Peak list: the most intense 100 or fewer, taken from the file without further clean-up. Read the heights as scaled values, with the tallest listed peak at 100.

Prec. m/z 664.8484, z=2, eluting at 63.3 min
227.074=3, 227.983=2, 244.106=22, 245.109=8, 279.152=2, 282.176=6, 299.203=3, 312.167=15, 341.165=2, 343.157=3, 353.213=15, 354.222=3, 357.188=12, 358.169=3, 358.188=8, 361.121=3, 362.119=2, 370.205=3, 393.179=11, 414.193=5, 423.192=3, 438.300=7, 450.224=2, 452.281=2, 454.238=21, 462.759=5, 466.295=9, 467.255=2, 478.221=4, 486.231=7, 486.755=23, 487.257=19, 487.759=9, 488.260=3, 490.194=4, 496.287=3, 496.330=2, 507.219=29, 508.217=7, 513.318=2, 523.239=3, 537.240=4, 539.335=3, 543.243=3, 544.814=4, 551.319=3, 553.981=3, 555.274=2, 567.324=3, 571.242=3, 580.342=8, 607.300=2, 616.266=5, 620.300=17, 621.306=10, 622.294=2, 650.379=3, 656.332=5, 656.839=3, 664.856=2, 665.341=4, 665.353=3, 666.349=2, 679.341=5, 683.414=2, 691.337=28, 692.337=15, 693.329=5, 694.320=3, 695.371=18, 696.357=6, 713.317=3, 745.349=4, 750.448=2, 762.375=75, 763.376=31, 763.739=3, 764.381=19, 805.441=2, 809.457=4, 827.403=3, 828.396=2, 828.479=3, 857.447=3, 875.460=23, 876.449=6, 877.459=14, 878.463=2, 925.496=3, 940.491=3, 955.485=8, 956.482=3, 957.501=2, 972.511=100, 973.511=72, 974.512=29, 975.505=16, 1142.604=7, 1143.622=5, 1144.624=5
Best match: WGLPIAAINDMK (prob. 0.99)
Chemical formula: C61H97N15O16S
Calculated monoisotopic mass: 1327.6958 Da
Error: -10.2 ppm
Backbone bonds with an ion: 9 of 11
Fragment matches: y3 +DMK = 393.179; y4 +N = 507.219; y5 +I = 620.300; y6 +A = 691.337; y7 +A = 762.375; y8 +I = 875.460; y9 +P = 972.511; y9²⁺ = 486.755; y11 +GL = 1142.604; b2 +WG = 244.106; b3 +L = 357.188; b4 +P = 454.238; b5 +I = 567.324; y4-NH3 = 490.194; y7-NH3 = 745.349; y8-H2O = 857.447; y9-NH3 = 955.485; precursor-NH3²⁺ = 656.332; internal PIA = 282.176; internal IND = 343.157; internal PIAA = 353.213; internal AAIN = 370.205; internal AIND = 414.193; internal PIAAI = 466.295; internal PIAAIN = 580.342; b2+i = 245.109; y9²⁺+i = 487.257; y9²⁺+2i = 487.759; y9²⁺+3i = 488.260; y5+i = 621.306; precursor-NH3²⁺+i = 656.839; y6+i = 692.337; y7+i = 763.376; y7+2i = 764.381; y9-NH3+i = 956.482; y9+i = 973.511; y9+2i = 974.512

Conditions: Conditions of this sample: organism: Macaca fascicularis; material: sperm. enzyme=trypsin. MS used: timsTOF Pro.